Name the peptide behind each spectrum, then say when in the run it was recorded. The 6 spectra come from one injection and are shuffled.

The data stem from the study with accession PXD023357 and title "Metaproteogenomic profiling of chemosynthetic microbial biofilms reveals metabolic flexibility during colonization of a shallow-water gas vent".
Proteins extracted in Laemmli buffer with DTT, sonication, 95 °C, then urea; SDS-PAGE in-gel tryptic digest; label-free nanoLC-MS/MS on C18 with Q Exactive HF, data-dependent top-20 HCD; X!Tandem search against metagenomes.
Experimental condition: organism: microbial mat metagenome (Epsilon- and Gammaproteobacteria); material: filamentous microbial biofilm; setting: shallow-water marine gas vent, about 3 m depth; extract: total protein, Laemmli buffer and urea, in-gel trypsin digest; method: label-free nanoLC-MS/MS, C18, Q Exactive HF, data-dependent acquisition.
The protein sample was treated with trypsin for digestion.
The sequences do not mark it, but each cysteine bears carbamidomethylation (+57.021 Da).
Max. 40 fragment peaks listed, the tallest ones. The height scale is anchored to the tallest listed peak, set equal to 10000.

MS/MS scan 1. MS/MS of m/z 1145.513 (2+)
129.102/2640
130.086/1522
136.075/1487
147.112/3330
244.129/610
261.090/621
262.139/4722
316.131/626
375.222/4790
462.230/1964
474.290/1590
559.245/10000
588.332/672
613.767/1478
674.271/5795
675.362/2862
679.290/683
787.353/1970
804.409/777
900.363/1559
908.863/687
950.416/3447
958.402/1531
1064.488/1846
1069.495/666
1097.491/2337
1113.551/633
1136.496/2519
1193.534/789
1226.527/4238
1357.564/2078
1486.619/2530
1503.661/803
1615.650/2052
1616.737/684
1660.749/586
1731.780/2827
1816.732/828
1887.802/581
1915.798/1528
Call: TREGN(+0.98)DLYFEMEESNVLDK - 98%
Assignments:
147.112: y1
262.139: y2
375.222: y3
474.290: y4
588.332: y5
675.362: y6
804.409: y7
1064.488: y9
1193.534: y10
1503.661: y12
1616.737: y13
1731.780: y14
559.245: b5
674.271: b6
787.353: b7
950.416: b8
1097.491: b9
1226.527: b10
613.767: b10++
1357.564: b11
679.290: b11++
1486.619: b12
1615.650: b13
1816.732: b15
908.863: b15++
1915.798: b16
958.402: b16++
129.102: y1-H2O
130.086: y1-NH3
244.129: y2-H2O
900.363: b15-NH3++
1069.495: a9
1887.802: a16
1136.496: prec-H2O++
261.090: internal EM
136.075: immonium Y
Retention time: 127.8 min

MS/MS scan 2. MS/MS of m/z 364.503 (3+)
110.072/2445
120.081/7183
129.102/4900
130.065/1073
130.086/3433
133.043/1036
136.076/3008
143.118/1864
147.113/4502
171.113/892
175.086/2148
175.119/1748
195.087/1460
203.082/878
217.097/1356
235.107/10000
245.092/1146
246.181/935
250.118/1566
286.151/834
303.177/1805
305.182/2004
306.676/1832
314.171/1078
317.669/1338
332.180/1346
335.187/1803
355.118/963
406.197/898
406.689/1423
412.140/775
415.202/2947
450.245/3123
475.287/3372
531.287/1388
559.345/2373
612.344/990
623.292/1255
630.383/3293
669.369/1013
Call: DFCGHGIGTK - 99%
Assignments:
147.113: y1
305.182: y3
475.287: y5
612.344: y6
306.676: y6++
669.369: y7
335.187: y7++
415.202: y8++
129.102: y1-H2O
130.086: y1-NH3
406.197: y8-H2O++
406.689: y8-NH3++
245.092: b2-H2O
235.107: a2
143.118: internal GI-CO
171.113: internal GI
195.087: internal GH
355.118: internal CGH
412.140: internal CGHG
110.072: immonium H
120.081: immonium F
133.043: immonium C(cam)
Retention time: 46.9 min

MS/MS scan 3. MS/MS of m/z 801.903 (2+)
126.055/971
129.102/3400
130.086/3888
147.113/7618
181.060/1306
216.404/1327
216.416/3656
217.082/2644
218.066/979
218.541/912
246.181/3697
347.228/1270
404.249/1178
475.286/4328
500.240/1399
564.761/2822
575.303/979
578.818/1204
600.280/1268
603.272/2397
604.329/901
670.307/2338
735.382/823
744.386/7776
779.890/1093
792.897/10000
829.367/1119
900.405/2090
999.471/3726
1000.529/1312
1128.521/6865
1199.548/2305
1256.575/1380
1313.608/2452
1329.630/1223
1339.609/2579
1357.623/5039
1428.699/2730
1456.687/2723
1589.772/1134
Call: DTTERPEALN(+0.98)AGTVK - 99%
Assignments:
147.113: y1
246.181: y2
347.228: y3
404.249: y4
475.286: y5
1000.529: y10
578.818: y11++
744.386: y14++
217.082: b2
603.272: b5
829.367: b7
900.405: b8
1128.521: b10
564.761: b10++
1199.548: b11
600.280: b11++
1256.575: b12
1357.623: b13
1456.687: b14
129.102: y1-H2O
130.086: y1-NH3
735.382: y14-H2O++
1339.609: b13-H2O
670.307: b13-H2O++
1329.630: a13
1428.699: a14
792.897: prec-H2O++
Retention time: 48.6 min

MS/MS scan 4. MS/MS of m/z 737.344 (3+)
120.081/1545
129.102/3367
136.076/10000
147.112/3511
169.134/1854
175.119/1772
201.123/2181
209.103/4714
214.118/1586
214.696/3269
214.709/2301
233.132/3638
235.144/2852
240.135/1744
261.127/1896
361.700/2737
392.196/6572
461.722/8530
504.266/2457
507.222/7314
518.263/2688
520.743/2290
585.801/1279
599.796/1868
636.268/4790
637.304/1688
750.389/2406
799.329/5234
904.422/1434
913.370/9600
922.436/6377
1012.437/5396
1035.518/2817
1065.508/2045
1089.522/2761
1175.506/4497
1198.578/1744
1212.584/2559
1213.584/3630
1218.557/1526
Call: AHKGDQIGDIYVNYEN(+0.98)NMK - 95%
Assignments:
147.112: y1
392.196: y3
507.222: y4
636.268: y5
799.329: y6
913.370: y7
1012.437: y8
1175.506: y9
209.103: b2
637.304: b6
750.389: b7
922.436: b9
461.722: b9++
1035.518: b10
518.263: b10++
1198.578: b11
599.796: b11++
129.102: y1-H2O
261.127: y2-NH3
904.422: b9-H2O
214.118: internal VN
136.076: immonium Y
Retention time: 87.8 min

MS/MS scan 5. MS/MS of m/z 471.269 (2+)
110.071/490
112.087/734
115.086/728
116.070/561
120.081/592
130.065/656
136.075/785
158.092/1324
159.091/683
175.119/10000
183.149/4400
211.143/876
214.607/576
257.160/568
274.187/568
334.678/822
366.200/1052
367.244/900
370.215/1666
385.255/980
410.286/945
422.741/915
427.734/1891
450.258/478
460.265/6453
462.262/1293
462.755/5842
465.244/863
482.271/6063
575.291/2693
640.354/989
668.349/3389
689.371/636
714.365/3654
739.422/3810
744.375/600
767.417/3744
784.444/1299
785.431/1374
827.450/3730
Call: PIRDWVR - 99%
Assignments:
175.119: y1
274.187: y2
460.265: y3
575.291: y4
366.200: y5++
422.741: y6++
211.143: b2
367.244: b3
482.271: b4
668.349: b5
334.678: b5++
767.417: b6
158.092: y1-NH3
257.160: y2-NH3
714.365: y5-NH3
827.450: y6-NH3
465.244: b4-NH3
183.149: a2
640.354: a5
739.422: a6
462.262: prec-H2O++
462.755: prec-NH3++
112.087: immonium R-NH3
159.091: immonium W
Retention time: 116.8 min

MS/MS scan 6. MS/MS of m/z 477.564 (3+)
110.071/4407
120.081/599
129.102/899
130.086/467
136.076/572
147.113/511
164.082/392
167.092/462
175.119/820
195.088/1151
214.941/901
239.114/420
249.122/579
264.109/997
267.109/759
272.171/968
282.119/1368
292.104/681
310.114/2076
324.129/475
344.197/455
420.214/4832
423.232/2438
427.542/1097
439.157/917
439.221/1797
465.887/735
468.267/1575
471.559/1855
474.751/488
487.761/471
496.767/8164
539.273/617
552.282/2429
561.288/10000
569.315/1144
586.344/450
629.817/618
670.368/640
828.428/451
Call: N(+0.98)GHEFGTTTGRPR - 98%
Assignments:
175.119: y1
272.171: y2
586.344: y5
344.197: y6++
423.232: y8++
496.767: y9++
561.288: y10++
629.817: y11++
420.214: y11+++
439.221: y12+++
310.114: b3
439.157: b4
468.267: y4-NH3
569.315: y5-NH3
670.368: y6-NH3
828.428: y8-NH3
487.761: y9-H2O++
552.282: y10-H2O++
292.104: b3-H2O
282.119: a3
471.559: prec-H2O+++
167.092: internal GH-CO
195.088: internal GH
239.114: internal HE-CO
267.109: internal HE
324.129: internal GHE
110.071: immonium H
120.081: immonium F
Retention time: 39.8 min